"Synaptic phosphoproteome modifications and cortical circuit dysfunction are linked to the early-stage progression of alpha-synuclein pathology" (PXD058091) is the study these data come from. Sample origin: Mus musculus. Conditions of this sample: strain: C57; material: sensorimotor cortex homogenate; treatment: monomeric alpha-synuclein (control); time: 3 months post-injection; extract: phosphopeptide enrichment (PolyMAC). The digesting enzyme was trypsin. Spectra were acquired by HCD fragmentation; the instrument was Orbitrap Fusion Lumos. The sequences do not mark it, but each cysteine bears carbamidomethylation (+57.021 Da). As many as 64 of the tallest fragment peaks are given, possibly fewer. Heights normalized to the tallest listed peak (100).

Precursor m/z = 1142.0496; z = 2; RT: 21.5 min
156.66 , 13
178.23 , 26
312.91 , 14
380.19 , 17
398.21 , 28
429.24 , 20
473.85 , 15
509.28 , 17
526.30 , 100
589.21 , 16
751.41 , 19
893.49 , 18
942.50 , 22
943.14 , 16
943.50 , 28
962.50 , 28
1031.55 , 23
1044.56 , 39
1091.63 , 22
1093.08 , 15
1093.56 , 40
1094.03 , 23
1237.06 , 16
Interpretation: KSLAASGAQQPDS[Phospho]PGGPQPPGQK
Confidence in the match: 60%
Alternatives: none
Identified fragments:
* 429.24 = y4
* 526.30 = y5
* 751.41 = y7
* 962.50 = y10
* 942.50 = b10